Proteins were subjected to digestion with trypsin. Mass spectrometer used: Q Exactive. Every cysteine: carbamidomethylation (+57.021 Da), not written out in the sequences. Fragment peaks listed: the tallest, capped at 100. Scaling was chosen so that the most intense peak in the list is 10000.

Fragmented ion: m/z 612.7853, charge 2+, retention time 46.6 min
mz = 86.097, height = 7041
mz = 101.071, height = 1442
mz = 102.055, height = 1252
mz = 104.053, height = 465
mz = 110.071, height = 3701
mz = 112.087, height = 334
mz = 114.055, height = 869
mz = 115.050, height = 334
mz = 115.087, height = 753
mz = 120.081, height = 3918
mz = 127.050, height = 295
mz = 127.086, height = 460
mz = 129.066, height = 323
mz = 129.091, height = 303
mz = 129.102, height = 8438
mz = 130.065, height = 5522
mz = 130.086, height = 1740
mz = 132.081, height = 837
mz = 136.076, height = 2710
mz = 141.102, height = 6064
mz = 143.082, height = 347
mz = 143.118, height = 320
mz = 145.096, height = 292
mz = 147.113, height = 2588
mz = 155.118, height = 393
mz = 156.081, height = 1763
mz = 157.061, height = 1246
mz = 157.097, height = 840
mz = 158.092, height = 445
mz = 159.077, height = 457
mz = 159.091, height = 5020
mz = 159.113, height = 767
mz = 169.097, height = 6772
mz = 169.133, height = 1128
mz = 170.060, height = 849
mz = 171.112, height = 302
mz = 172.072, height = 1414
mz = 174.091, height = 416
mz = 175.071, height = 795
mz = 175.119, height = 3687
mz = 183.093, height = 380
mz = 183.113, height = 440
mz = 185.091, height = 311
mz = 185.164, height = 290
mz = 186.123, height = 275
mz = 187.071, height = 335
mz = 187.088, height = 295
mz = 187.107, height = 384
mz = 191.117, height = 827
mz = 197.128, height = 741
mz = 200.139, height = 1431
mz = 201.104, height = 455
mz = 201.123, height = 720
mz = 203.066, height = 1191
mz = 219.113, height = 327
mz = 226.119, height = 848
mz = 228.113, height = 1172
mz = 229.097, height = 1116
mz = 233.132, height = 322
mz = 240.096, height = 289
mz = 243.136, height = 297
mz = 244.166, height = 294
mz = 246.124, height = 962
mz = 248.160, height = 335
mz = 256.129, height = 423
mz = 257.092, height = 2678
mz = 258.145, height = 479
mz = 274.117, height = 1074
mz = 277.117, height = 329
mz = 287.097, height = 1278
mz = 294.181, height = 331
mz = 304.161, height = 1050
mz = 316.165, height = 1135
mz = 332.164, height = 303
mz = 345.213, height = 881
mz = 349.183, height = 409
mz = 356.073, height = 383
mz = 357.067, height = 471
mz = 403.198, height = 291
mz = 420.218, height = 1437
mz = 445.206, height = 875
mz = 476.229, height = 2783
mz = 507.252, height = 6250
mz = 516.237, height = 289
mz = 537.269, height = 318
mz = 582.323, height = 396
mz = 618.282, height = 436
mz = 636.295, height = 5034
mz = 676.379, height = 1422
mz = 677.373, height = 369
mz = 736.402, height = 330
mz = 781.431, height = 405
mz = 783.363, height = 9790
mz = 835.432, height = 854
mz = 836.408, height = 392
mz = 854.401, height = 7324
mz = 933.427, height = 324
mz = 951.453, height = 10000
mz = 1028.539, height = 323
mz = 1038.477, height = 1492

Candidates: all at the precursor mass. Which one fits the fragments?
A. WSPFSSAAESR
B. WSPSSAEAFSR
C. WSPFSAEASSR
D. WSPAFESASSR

Answer: D

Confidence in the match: 99%
Matched peaks:
175.119  y1
349.183  y3
420.218  y4
507.252  y5
636.295  y6
783.363  y7
854.401  y8
951.453  y9
476.229  y9++
1038.477  y10
274.117  b2
158.092  y1-NH3
403.198  y4-NH3
618.282  y6-H2O
246.124  a2
256.129  internal-SPA
316.165  internal-PAF
445.206  internal-PAFE
102.055  E immonium
112.087  R-NH3 immonium
120.081  F immonium
159.091  W immonium